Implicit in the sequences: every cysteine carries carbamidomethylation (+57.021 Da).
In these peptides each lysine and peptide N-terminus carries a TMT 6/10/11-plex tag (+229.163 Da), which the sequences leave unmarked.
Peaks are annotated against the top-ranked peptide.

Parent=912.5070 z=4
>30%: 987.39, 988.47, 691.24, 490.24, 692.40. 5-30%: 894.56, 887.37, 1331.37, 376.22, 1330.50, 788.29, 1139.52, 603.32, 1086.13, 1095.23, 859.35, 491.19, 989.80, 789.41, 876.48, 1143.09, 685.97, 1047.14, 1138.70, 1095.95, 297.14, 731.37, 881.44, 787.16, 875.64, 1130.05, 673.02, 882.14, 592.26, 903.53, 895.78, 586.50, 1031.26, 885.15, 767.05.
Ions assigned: 376.22 y1, 490.24 y2, 491.19 y2 iso1, 592.26 b3, 603.32 y3, 685.97 y10^2 or b11^2, 691.24 b4, 692.40 b4 iso1, 731.37 y4, 788.29 b5 or y5, 859.35 b6, 882.14 b15-H2O^2, 987.39 b7, 988.47 b7 iso1, 989.80 y15^2, 1086.13 y17-H2O^2, 1095.23 y17^2, 1138.70 y18^2 or b19^2, 1330.50 y22^2
Best candidate: FQSVPAQPGQTSPLLQYFGILLDQGQLNK picked at isotope +1
Match confidence: 85%
Elemental formula: C162[13C]8H267N39[15N]2O47
Share of listed intensity explained: 67%
Source protein: Clathrin heavy chain 1 (CLTC, Q00610)
Organism: Homo sapiens

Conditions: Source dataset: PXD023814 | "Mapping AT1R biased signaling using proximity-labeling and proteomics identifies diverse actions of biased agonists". Sample from Homo sapiens. Experimental condition: material: cells (streptavidin-enriched proximity-labeled proteins); genotype: doxycycline-inducible AT1R-APEX overexpression; extract: biotin-streptavidin enrichment; method: TMT multiplexed labeling, Orbitrap. Peptides were generated by digestion with trypsin. These are CID spectra. The fragment scans are low resolution (about ±0.5 m/z).